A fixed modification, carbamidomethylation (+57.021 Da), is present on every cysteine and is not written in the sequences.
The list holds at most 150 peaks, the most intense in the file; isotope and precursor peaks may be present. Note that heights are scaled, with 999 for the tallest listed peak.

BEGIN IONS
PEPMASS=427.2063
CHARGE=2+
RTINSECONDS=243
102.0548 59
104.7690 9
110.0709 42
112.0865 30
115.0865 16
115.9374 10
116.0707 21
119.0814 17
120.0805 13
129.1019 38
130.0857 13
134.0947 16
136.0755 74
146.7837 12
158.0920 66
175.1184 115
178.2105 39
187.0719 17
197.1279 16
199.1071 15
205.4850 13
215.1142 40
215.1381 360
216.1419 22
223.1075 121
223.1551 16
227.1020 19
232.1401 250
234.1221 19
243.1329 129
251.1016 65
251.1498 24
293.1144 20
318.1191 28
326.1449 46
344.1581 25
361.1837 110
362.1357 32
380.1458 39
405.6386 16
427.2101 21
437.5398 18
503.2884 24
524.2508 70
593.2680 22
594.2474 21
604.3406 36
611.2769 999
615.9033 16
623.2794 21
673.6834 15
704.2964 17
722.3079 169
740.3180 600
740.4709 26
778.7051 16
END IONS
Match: IESYEGR (very strong)
Formula: C36H56N10O14 | Error: +0.4 ppm | Bonds covered: 6 of 6 | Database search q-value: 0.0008 | Stretches of unproven order: none
Fragment matches: 102.0548 is immonium E | 112.0865 is immonium R-NH3 | 136.0755 is immonium Y | 158.0920 is y1-NH3 | 175.1184 is y1 | 187.0719 is int EG | 215.1142 is y2-NH3 | 215.1381 is a2 | 216.1419 is a2 iso1 | 223.1075 is int SY-CO | 232.1401 is y2 | 243.1329 is b2 | 251.1016 is int SY | 293.1144 is int YE | 344.1581 is y3-NH3 | 361.1837 is y3 | 362.1357 is int ESY-H2O | 380.1458 is int ESY | 524.2508 is y4 | 593.2680 is y5-H2O | 594.2474 is y5-NH3 | 611.2769 is y5 | 722.3079 is y6-H2O | 740.3180 is y6

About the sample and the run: The digesting enzyme was trypsin. Data acquired on Orbitrap Fusion Lumos.